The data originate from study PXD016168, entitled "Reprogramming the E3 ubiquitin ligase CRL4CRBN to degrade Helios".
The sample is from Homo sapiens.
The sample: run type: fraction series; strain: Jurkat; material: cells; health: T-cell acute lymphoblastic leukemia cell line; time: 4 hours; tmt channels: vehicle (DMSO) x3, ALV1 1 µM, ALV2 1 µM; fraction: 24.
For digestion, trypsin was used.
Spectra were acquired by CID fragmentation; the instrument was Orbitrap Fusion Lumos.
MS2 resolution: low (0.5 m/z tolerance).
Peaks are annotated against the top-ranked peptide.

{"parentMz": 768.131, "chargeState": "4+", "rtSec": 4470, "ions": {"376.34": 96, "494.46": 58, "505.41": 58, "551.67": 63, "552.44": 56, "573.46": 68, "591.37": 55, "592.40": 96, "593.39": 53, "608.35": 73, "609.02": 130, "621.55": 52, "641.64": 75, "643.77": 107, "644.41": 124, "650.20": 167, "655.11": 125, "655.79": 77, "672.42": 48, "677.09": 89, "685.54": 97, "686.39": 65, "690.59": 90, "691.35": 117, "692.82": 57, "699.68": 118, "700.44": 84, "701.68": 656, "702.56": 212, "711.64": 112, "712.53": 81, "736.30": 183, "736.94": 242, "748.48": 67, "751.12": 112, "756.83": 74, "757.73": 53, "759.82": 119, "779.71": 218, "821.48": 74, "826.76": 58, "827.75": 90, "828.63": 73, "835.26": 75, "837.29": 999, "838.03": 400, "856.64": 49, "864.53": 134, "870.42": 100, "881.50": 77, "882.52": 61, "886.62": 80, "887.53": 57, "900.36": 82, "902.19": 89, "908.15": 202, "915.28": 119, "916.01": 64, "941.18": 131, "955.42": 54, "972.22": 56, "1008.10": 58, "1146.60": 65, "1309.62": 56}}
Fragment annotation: y(1) +K[+229.1629] at 376.34, y(7) 2+ at 494.46, y(9) 2+ +LD at 608.35, y(10) 2+ +A at 643.77, y(11) 2+ +D at 701.68, y(12) 2+ +V at 751.12, y(13) 2+ +G at 779.71, y(14) 2+ +D at 837.29, y(16) 2+ +GV at 915.28, y(17) 2+ +N at 972.22, b(11) 2+ at 621.55, b(12) 2+ +G at 650.20, b(13) 2+ +V at 699.68, b(14) 2+ +D at 756.83, b(13)-H2O 2+ at 690.59, y(6) or y(15) 2+ at 886.62
Leading candidate: YSVLQQHAEANGVDGVDALDTASHTNK[+229.1629] 0.99
Modified residues: a TMT 6/10/11-plex tag on K27
Formula: C127[13C]4H206N37[15N]O47
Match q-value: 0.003
Protein match: Sortilin (SORT1, Q99523)
Residues: 792-818
Protein's organism: Homo sapiens
Neutral mass: 3068.495 Da
Residues the ladder does not order: Y1-A10, L19-D20, T21-N26